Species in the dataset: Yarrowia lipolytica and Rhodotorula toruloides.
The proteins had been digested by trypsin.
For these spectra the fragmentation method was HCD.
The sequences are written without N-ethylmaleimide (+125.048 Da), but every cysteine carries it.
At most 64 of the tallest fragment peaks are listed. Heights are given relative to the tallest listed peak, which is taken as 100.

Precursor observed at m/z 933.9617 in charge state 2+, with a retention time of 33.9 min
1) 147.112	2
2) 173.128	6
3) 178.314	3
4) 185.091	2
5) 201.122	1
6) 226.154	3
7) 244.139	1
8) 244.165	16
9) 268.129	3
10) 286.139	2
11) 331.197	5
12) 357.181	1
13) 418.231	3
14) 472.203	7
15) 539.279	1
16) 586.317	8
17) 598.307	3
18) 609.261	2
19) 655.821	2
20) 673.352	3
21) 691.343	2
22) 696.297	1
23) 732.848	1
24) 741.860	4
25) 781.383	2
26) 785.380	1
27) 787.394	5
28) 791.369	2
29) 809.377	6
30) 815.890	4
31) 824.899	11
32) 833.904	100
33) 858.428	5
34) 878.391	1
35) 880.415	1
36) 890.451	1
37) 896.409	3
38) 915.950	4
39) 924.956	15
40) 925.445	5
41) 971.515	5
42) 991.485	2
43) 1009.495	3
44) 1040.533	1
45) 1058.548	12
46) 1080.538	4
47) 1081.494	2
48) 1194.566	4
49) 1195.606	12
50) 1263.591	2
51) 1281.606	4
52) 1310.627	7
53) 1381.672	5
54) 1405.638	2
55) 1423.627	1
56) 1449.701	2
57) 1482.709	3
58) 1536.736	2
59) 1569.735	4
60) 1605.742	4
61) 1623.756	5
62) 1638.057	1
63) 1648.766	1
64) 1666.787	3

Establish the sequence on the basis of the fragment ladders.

The precursor appears at m/z 933.9617 with charge 2+; its neutral mass is 1865.909 Da.

y ladder as read from the C-terminus, with water plus a proton (19.018) as the base:
y1 147.112: +128.094 = K
y2 244.165: +97.053 = P
y3 331.197: +87.032 = S
y4 418.231: +87.034 = S
y6 586.317: +168.086 = tentatively A + P, order unknown
y7 673.352: +87.035 = S
y8 787.394: +114.042 = N
y9 858.428: +71.034 = A
y10 971.515: +113.087 = L/I
y11 1058.548: +87.033 = S
y12 1195.606: +137.058 = H
y13 1310.627: +115.021 = D
y14 1381.672: +71.045 = A
y15 1482.709: +101.037 = T
y16 1569.735: +87.026 = S
y17 1666.787: +97.052 = P
The whole peptide (MH+) lies 200.13 above the last y ion, matching tentatively L/I + S, or T + V, order unknown

Take a proton (1.007) as the start and read the b series from the N-terminus:
b2 201.122: +200.115 = tentatively L/I + S, or T + V, order unknown
b ion 809.377: +608.255 = a gap, not read here
b ion 896.409: +87.032 = S
b ion 1009.495: +113.086 = L/I
b ion 1080.538: +71.043 = A
b ion 1194.566: +114.028 = N
b ion 1281.606: +87.040 = S
b ion 1449.701: +168.095 = tentatively A + P, order unknown
b ion 1536.736: +87.035 = S
b ion 1623.756: +87.020 = S
Subtract the last b ion from the whole peptide (MH+, less water): 225.15 = tentatively K + P, order unknown

Together the steps give {200.115}PSTADHSLANS{168.095}SSPK, with each open stretch written as its mass. L stands for leucine or isoleucine, which have the same mass.

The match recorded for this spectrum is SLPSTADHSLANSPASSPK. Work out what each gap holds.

200.115 Da is SL, whose residues add up to 200.116.
168.095 Da is PA, whose residues add up to 168.090.
The peptide's calculated mass is 1865.912 Da.

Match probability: 99%
Annotation:
* 147.112 = y1
* 173.128 = a2
* 185.091 = internal PS
* 201.122 = b2
* 226.154 = y2-18
* 244.165 = y2
* 268.129 = internal PST-18
* 286.139 = internal PST
* 331.197 = y3
* 418.231 = y4
* 472.203 = internal PSTAD
* 539.279 = b6-18
* 586.317 = y6
* 598.307 = y12^2
* 609.261 = internal PSTADH
* 655.821 = y13^2
* 673.352 = y7
* 691.343 = y14^2
* 732.848 = y15-18^2
* 741.860 = y15^2
* 781.383 = a8
* 785.380 = y16^2
* 787.394 = y8
* 791.369 = b8-18
* 809.377 = b8
* 824.899 = y17-18^2
* 833.904 = y17^2
* 858.428 = y9
* 878.391 = b9-18
* 890.451 = y18^2
* 896.409 = b9
* 924.956 = p-18^2
* 925.445 = p-17^2
* 971.515 = y10
* 991.485 = b10-18
* 1009.495 = b10
* 1040.533 = y11-18
* 1058.548 = y11
* 1080.538 = b11
* 1194.566 = b12
* 1195.606 = y12
* 1263.591 = b13-18
* 1281.606 = b13
* 1310.627 = y13
* 1381.672 = y14
* 1449.701 = b15
* 1482.709 = y15
* 1536.736 = b16
* 1569.735 = y16
* 1605.742 = b17-18
* 1623.756 = b17
* 1666.787 = y17